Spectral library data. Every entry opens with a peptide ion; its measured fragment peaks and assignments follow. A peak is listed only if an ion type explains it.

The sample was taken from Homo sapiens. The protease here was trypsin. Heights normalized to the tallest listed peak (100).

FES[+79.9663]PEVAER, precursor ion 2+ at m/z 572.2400
- [350.688, 6] = y6++
- [375.198, 13] = y3
- [385.196, 8] = y7-H3PO4++
- [444.114, 20] = b3
- [449.720, 4] = y8-H3PO4++
- [474.265, 35] = y4
- [523.252, 53] = precursor-H3PO4++
- [585.294, 10] = y5-H2O
- [603.307, 21] = y5
- [670.216, 10] = b5
- [700.366, 100] = y6
- [769.388, 52] = y7-H3PO4
- [867.359, 22] = y7
- [978.397, 5] = y8-H2O
- [996.402, 5] = y8
Chance of being right: 0.99

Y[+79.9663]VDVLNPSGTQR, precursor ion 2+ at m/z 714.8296
- [343.108, 8] = b2
- [404.224, 7] = y3
- [458.132, 41] = b3
- [529.206, 16] = a4
- [543.780, 20] = y10++
- [557.206, 8] = b4
- [645.331, 100] = y6
- [670.284, 17] = b5
- [705.824, 10] = precursor-H2O++
- [706.326, 16] = precursor-NH3++
- [759.375, 87] = y7
- [872.463, 40] = y8
- [971.529, 11] = y9
- [1086.556, 17] = y10
Chance of being right: 0.99

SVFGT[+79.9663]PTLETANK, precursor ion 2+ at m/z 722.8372
- [334.177, 18] = b3
- [433.236, 9] = y4
- [474.238, 16] = b5-H3PO4
- [562.291, 8] = y5
- [572.219, 8] = b5
- [580.799, 20] = y11-H3PO4++
- [629.790, 100] = y11++
- [673.851, 57] = precursor-H3PO4++
- [873.463, 35] = y8
- [914.463, 11] = b9-H3PO4
- [956.510, 23] = y9-H3PO4
- [994.444, 8] = b9-H2O
- [1013.536, 13] = y10-H3PO4
- [1054.496, 8] = y9
- [1160.592, 8] = y11-H3PO4
Chance of being right: 0.99